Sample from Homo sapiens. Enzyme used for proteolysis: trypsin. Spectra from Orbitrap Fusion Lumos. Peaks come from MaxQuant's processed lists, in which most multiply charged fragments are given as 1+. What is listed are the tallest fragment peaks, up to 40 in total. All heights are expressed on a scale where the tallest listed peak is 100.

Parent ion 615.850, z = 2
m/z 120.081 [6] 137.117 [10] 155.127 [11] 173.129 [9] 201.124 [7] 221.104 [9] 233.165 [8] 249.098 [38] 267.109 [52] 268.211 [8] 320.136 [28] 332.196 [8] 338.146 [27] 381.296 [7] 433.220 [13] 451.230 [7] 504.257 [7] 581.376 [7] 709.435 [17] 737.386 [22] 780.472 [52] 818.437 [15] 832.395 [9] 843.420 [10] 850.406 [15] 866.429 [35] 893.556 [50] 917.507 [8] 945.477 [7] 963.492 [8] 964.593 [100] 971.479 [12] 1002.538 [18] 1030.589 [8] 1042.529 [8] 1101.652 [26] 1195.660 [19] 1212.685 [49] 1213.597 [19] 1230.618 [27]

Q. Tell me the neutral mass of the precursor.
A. 1229.685 Da, calculated as (m/z − 1.00728) × 2.

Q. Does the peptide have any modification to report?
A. Yes, the following: a heavy SILAC label on K11.

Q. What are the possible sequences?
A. EHALAQAELLK[+8.0142] (confidence 99%)

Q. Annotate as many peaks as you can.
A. y1-H2O 137.117; y1 155.127; b2-H2O 249.098; b2 267.109; y2 268.211; b3-H2O 320.136; b3 338.146; y3 381.296; b4-H2O 433.220; b4 451.230; b5-H2O 504.257; y5 581.376; y6 709.435; y7 780.472; b8-H2O 832.395; b8 850.406; y8 893.556; b9-H2O 945.477; b9 963.492; y9 964.593; y10 1101.652

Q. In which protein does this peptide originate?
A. Secretory carrier-associated membrane protein 1 (SCAMP1, O15126), residues 79 to 89.